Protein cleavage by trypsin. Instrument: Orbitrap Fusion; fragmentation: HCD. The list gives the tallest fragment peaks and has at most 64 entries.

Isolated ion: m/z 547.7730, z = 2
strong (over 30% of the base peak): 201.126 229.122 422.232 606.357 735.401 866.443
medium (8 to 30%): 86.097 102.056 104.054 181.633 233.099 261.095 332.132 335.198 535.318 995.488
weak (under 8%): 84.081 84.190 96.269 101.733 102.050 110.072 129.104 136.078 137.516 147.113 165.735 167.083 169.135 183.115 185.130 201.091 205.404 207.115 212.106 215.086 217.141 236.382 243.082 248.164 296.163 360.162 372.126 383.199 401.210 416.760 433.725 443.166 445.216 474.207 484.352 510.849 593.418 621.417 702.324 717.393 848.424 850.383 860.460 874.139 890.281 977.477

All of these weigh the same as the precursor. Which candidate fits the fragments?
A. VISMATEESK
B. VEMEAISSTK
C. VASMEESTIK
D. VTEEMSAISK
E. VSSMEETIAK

VEMEAISSTK, labeled B. Matched b and y ions stand at 2 for A, 12 for B, 2 for C, 4 for D and 2 for E.

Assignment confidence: confident
What each peak is: 866.443 y8, 201.126 a2, 229.122 b2, 606.357 y6, 422.232 y4, 735.401 y7, 995.488 y9, 535.318 y5, 261.095 internal-EM, 332.132 internal-MEA, 335.198 y3, 102.056 imm(E), 233.099 internal-EM-CO, 86.097 imm(L/I), 104.054 imm(M), 977.477 y9-H2O, 717.393 y7-H2O, 147.113 y1, 129.104 y1-H2O, 248.164 y2, 360.162 b3, 84.081 imm(K-NH3), 185.130 internal-AI, 201.091 internal-EA, 433.725 y8 2+, 445.216 internal-MEAI, 243.082 internal-EM-H2O, 401.210 internal-EAIS